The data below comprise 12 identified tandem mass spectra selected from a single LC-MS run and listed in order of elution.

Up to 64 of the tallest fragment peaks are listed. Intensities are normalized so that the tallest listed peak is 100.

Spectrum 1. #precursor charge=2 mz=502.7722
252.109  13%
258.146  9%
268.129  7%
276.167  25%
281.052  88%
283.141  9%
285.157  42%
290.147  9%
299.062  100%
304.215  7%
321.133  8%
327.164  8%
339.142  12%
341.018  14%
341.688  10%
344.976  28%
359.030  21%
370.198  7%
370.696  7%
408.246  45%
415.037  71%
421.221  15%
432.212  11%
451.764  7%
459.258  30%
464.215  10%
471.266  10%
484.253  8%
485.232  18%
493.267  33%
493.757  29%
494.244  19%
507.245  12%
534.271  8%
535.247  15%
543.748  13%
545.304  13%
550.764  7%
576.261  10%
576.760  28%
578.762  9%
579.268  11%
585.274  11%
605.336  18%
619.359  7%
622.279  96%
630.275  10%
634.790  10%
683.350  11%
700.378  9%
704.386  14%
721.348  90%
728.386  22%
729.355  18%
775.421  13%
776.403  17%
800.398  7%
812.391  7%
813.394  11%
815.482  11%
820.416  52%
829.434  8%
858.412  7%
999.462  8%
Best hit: GATAVATQSAK
ID confidence: very likely
Interpreted peaks: 283.141 b4-H2O; 493.757 p-H2O^2; 605.336 y6; 704.386 y7; 775.421 y8

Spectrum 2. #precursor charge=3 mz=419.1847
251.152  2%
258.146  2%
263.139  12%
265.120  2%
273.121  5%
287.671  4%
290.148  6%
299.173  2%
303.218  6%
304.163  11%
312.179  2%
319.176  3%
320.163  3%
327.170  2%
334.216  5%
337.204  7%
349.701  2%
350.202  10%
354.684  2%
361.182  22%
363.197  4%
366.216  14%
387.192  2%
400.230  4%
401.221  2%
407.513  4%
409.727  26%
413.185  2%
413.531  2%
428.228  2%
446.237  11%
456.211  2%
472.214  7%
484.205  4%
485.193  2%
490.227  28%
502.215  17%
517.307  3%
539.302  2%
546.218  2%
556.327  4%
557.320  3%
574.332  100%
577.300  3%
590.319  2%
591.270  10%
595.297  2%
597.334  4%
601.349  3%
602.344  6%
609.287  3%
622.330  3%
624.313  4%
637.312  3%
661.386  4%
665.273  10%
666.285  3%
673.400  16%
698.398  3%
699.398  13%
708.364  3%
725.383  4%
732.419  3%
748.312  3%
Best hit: KEEDYTEADR
ID confidence: near certain
Interpreted peaks: 258.146 b2; 273.121 y2-NH3; 290.148 y2; 361.182 y3; 387.192 b3; 413.185 p-H2O^3; 472.214 y4-H2O; 484.205 b4-H2O; 485.193 b4-NH3; 490.227 y4; 502.215 b4; 591.270 y5; 665.273 b5; 748.312 b6-H2O

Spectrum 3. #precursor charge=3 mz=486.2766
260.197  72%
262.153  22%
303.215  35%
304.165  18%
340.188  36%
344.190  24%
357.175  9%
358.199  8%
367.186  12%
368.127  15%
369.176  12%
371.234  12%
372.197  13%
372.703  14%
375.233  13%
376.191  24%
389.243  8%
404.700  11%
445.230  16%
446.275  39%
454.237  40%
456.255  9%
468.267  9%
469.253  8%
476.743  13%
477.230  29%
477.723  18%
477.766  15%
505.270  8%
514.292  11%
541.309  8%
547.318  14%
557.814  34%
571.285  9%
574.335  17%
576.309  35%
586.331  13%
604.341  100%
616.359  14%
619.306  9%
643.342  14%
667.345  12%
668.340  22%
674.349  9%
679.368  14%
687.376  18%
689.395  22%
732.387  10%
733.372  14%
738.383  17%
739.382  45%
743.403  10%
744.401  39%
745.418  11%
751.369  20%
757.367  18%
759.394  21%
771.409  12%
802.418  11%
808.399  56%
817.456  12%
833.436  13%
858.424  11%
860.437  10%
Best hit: VDKPTVQLSADKR
ID confidence: very likely
Interpreted peaks: 303.215 y2; 557.814 y10^2; 576.309 y5; 679.368 y12^2; 689.395 y6; 817.456 y7
Likely also present: YGM(+15.99)GTAISR [z=2] - 262.153 y2; 368.127 b3; 375.233 y3; 446.275 y4; 547.318 y5; 604.341 y6; 808.399 y8

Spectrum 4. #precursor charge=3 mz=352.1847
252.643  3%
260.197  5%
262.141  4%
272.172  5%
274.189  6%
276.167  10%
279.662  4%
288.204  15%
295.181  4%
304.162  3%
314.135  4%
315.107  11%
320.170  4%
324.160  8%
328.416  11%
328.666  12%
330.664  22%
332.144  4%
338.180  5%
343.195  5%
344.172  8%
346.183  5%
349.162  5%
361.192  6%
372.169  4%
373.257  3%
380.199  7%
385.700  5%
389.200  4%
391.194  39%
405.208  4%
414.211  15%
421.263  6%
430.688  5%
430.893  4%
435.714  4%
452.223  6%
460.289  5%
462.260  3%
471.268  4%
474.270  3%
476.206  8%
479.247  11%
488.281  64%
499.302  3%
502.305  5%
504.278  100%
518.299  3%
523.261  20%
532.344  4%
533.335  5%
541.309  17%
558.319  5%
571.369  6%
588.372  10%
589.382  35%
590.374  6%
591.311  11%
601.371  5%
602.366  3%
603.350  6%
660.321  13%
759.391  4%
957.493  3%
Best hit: QVGPDHFVR
ID confidence: very likely
Interpreted peaks: 274.189 y2; 279.662 y4^2; 328.666 y5-NH3^2; 346.183 p-H2O^3; 385.700 y6^2; 391.194 b7^2; 405.208 y7-H2O^2; 414.211 y7^2; 421.263 y3; 558.319 y4
Likely also present: NPHVPTVHANYR [z=4] - 349.162 b3; 523.261 y4; 660.321 y5; 759.391 y6; 957.493 y8

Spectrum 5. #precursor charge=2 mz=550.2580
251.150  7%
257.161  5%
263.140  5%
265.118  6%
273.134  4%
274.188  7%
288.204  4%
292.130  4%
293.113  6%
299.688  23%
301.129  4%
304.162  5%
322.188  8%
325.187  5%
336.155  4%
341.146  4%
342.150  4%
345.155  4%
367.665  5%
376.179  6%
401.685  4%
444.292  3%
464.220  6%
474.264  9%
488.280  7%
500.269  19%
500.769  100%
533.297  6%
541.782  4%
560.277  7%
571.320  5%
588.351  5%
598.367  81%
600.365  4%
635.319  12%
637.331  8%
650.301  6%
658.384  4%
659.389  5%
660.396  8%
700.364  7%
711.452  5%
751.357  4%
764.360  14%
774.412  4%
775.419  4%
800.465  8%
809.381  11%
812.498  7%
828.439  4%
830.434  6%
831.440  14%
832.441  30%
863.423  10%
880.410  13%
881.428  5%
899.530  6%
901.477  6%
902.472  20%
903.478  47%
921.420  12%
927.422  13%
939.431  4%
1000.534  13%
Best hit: TAYEM(+15.99)ALER
ID confidence: very likely
Interpreted peaks: 304.162 y2; 336.155 b3; 464.220 y7^2; 488.280 y4; 571.320 y5-CH4SO; 635.319 y5; 700.364 y6-CH4SO; 764.360 y6; 863.423 y7-CH4SO; 927.422 y7
Likely also present: LHNGNNTSTLPGAVVR [z=3] - 251.150 b2; 274.188 y2; 444.292 y4; 598.367 y6; 650.301 b6; 711.452 y7; 812.498 y8; 899.530 y9; 939.431 b9

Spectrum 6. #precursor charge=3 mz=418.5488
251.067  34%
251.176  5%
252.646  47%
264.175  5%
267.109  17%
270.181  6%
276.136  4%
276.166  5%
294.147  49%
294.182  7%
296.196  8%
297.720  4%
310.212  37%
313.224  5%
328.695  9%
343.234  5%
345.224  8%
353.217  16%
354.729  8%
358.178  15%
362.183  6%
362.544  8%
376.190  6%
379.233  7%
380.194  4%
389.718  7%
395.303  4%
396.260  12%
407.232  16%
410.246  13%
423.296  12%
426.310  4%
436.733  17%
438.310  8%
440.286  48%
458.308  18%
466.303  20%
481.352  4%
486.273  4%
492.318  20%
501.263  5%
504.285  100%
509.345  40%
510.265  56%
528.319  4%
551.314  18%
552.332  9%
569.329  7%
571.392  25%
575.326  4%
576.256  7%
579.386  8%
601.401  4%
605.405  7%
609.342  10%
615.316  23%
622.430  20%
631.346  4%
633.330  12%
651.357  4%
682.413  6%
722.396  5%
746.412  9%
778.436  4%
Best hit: SFFTDEVPRR
ID confidence: very likely
Interpreted peaks: 264.175 y4^2; 328.695 y5^2; 436.733 y7^2; 501.263 y8-H2O^2; 510.265 y8^2
Likely also present: AKPVLLEPIM(+15.99)K [z=3] - 294.147 y2; 396.260 b4; 407.232 y3; 504.285 y4; 509.345 b5; 622.430 b6; 633.330 y5; 746.412 y6

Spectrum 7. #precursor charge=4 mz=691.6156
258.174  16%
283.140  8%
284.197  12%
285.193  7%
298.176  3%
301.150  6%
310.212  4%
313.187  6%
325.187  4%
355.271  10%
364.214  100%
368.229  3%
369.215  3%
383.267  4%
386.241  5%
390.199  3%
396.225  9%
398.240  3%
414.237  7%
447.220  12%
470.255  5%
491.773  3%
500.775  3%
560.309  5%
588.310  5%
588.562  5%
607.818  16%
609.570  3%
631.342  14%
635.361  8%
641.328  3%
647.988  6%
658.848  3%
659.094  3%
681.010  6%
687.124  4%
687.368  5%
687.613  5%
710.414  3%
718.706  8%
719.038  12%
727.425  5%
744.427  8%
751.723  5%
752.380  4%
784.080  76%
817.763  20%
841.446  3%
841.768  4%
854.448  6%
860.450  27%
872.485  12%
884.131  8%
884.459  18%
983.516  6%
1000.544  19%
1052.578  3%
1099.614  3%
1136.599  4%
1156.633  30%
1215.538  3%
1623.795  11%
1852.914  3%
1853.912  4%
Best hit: LAGATPVIVPTREEDGFAPDPDAIRR
ID confidence: near certain
Interpreted peaks: 258.174 y4^2; 285.193 a4; 298.176 internal-TPV; 301.150 internal-AGAT; 310.212 internal-PVI; 313.187 b4; 364.214 y6^2; 369.215 internal-ATPV; 386.241 a5; 396.225 b5-H2O; 414.237 b5; 470.255 y8^2; 607.818 y11^2; 647.988 y17^3; 681.010 y18^3; 687.124 p-H2O^4; 687.368 p-NH3^4; 687.613 p-NH3^4+i; 718.706 y19^3; 719.038 y19^3+i; 727.425 y6; 751.723 y20^3; 784.080 y21^3; 817.763 y22^3; 841.446 y23^3; 860.450 y24^3; 884.131 y25^3; 884.459 y25^3+i
Likely also present: ILGVQQIAIGGADK [z=2] - 284.197 b3; 383.267 b4; 390.199 y4; 447.220 y5; 560.309 y6; 631.342 y7; 744.427 y8; 872.485 y9; 1000.544 y10; 1099.614 y11; 1156.633 y12

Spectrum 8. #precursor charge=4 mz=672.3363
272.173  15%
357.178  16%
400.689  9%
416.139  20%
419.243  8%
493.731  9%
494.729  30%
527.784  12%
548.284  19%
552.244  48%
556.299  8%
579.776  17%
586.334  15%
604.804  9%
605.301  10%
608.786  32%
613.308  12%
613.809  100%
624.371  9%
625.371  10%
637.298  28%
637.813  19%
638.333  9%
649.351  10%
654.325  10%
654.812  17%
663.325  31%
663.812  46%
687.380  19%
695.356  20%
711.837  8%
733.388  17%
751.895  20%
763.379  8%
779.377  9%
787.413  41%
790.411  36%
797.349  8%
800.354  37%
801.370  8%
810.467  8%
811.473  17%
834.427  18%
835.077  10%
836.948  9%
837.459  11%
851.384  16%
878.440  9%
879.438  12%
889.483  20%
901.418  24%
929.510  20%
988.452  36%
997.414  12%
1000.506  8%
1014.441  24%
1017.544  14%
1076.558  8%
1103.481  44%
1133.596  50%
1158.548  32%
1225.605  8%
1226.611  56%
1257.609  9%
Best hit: ANAAAHEWYVAIDEKQVGPFNVEK
ID confidence: very likely
Interpreted peaks: 695.356 y12^2; 733.388 y6; 751.895 y13^2; 763.379 y19^3; 787.413 y14^2; 790.411 y7; 834.427 y22^3; 836.948 y15^2; 851.384 b8; 889.483 y8; 997.414 b9-NH3; 1000.506 y9-NH3; 1014.441 b9; 1017.544 y9

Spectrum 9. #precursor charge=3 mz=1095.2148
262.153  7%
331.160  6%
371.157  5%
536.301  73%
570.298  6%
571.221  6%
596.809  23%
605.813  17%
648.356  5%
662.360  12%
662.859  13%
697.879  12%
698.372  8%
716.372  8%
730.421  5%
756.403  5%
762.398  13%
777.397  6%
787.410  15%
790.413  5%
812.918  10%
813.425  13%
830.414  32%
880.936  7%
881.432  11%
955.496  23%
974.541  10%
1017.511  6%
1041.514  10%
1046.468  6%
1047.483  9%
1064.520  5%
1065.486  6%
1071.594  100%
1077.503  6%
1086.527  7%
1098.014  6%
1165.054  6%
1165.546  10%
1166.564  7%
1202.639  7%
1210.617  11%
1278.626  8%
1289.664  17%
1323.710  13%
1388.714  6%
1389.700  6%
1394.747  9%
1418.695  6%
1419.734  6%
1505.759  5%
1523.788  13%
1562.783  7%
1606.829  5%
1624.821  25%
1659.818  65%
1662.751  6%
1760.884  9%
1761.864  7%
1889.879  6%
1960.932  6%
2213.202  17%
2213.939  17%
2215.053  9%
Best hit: APYRVEAPAPSAIAETPGSESMPPFGNLALSR
ID confidence: near certain
Interpreted peaks: 262.153 y2; 371.157 internal-PGSE; 536.301 y10^2; 570.298 b11^2; 596.809 b12-H2O^2; 605.813 b12^2; 662.360 b13^2; 662.859 b13^2+i; 697.879 b14^2; 698.372 b6-H2O; 716.372 b6; 730.421 y7; 762.398 b15^2; 787.410 b7; 812.918 b16^2; 813.425 b16^2+i; 830.414 y16^2; 880.936 y17^2; 881.432 b18-NH3^2; 955.496 b9; 974.541 y9; 1041.514 b21^2; 1064.520 y21-NH3^2; 1071.594 y10; 1098.014 b22-H2O^2; 1202.639 y11; 1210.617 b12; 1289.664 y12; 1323.710 b13; 1389.700 y28-H2O^2; 1394.747 b14; 1418.695 y13; 1505.759 y14; 1523.788 b15; 1562.783 y15; 1606.829 y31^2; 1624.821 b16; 1659.818 y16; 1760.884 y17; 1761.864 b18-NH3; 1889.879 y18; 1960.932 y19; 2215.053 y22-NH3

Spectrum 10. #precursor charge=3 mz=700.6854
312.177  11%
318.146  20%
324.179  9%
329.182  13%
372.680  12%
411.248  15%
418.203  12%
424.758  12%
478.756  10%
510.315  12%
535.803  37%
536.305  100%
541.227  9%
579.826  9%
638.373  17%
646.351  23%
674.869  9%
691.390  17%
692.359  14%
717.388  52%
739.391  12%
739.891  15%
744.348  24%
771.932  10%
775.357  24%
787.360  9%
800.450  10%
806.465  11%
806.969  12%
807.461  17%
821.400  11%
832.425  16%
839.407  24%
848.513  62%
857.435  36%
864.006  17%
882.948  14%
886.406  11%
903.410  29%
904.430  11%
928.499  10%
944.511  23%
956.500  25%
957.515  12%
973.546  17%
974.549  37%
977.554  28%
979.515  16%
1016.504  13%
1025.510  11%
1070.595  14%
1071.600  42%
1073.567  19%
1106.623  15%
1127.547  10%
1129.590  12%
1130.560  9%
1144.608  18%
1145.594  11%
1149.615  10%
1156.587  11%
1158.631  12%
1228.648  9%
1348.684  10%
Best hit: TSFTWEELEEPLQVVHR
ID confidence: near certain
Interpreted peaks: 312.177 y2; 318.146 b3-H2O; 411.248 y3; 424.758 y7^2; 510.315 y4; 638.373 y5; 674.869 y11^2; 739.391 y12^2; 739.891 y12^2+i; 832.425 y13^2; 848.513 y7; 882.948 y14^2; 956.500 y15^2; 977.554 y8
Likely also present: KAETDAQLVAENIATQLER [z=3] - 329.182 b3; 646.351 y5; 717.388 y6; 744.348 b7; 857.435 b8; 944.511 y8; 1156.587 b11

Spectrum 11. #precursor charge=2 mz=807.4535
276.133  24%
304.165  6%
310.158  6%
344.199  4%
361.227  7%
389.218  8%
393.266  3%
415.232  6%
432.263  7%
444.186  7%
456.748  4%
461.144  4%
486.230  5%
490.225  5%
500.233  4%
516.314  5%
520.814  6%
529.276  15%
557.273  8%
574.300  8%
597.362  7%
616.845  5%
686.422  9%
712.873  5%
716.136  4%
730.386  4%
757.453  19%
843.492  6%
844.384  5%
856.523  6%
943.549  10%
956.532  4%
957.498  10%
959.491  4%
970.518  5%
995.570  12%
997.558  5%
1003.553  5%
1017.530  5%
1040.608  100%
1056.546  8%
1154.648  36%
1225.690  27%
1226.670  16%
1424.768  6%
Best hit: AFGLANPSVAGLLVER
ID confidence: near certain
Interpreted peaks: 276.133 b3; 304.165 y2; 389.218 b4; 516.314 y4; 520.814 y10^2; 557.273 b6-NH3; 574.300 b6; 686.422 y6; 757.453 y7; 856.523 y8; 943.549 y9; 1040.608 y10; 1154.648 y11; 1225.690 y12

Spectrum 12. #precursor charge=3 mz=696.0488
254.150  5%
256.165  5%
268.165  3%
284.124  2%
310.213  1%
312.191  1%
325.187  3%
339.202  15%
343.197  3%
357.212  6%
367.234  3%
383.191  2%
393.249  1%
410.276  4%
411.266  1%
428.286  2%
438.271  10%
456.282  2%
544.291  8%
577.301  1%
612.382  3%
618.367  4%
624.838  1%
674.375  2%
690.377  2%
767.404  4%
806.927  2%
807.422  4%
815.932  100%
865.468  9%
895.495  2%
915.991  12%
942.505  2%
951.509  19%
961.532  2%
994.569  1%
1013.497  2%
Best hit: ALATVPGEVMGTLLDVTSRR
ID confidence: very likely
Interpreted peaks: 254.150 internal-VPG; 256.165 b3; 284.124 internal-PGE; 339.202 b4-H2O; 357.212 b4; 383.191 internal-VPGE; 428.286 a5; 438.271 b5-H2O; 456.282 b5; 618.367 y5; 624.838 y11^2; 674.375 y12^2; 690.377 p-NH3^3; 767.404 y14^2; 806.927 y15-H2O^2; 807.422 y15-NH3^2; 815.932 y15^2; 865.468 y16^2; 915.991 y17^2; 942.505 y18-H2O^2; 951.509 y18^2

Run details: The sample was taken from Myxococcus xanthus. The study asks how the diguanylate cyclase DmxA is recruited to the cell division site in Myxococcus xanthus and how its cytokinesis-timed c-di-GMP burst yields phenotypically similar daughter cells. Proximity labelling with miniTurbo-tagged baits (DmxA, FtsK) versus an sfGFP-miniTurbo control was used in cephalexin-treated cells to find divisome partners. Conditions of this sample: material: cells; treatment: biotin 100 µM and cephalexin 35 µg/ml; time: 4 h; medium: 1% CTT liquid medium; extract: streptavidin enrichment of biotinylated proteins, on-bead tryptic digest. The digest was prepared with trypsin. Fragmentation: HCD; instrument: Orbitrap Exploris 480.